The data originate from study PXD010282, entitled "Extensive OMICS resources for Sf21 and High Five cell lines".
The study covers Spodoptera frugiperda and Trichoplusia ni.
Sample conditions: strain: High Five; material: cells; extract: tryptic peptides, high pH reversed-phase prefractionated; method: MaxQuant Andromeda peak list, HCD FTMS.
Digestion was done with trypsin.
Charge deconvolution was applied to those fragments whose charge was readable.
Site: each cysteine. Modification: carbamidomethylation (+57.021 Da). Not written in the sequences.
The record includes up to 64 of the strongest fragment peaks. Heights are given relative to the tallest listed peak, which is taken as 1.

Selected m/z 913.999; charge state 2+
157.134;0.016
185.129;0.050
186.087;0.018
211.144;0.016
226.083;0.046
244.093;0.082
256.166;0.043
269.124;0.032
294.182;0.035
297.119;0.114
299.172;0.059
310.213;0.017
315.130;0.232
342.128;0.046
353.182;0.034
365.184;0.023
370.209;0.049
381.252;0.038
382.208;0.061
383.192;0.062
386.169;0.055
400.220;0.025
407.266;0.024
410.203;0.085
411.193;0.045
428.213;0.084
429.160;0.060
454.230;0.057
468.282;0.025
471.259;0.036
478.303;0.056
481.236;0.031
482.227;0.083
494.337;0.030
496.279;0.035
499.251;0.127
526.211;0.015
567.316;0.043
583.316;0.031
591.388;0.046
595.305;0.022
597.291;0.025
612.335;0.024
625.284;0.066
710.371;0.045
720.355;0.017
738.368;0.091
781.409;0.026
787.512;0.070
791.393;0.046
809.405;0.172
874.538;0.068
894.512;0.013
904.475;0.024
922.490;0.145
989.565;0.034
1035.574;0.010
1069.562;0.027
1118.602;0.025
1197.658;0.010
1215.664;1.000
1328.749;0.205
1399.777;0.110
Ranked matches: {"ENALALPEDSPVLAIFK": "almost certain"}
Chemical formula: C84H135N19O26
Theoretical neutral mass: 1825.9826 Da
Backbone bonds with an ion: 13 of 16
Protein: Translin-associated protein X-like (LOC113506944, A0A7E5WZD0)
Organism: Trichoplusia ni
Assignments: 294.182: y2; 407.266: y3; 478.303: y4; 591.388: y5; 787.512: y7; 874.538: y8; 989.565: y9; 1118.602: y10; 1215.664: y11; 1328.749: y12; 1399.777: y13; 244.093: b2; 315.130: b3; 428.213: b4; 499.251: b5; 612.335: b6; 1197.658: y11-H2O; 226.083: b2-H2O; 297.119: b3-H2O; 410.203: b4-H2O; 411.193: b4-NH3; 481.236: b5-H2O; 482.227: b5-NH3; 595.305: b6-NH3; 400.220: a4; 471.259: a5; 157.134: int(AL-CO); 185.129: int(AL); 186.087: int(NA); 211.144: int(LP); 256.166: int(ALA); 299.172: int(NAL); 310.213: int(PVL); 342.128: int(PED); 370.209: int(NALA); 381.252: int(PVLA); 429.160: int(PEDS); 494.337: int(PVLAI); 526.211: int(PEDSP); 625.284: int(PEDSPV)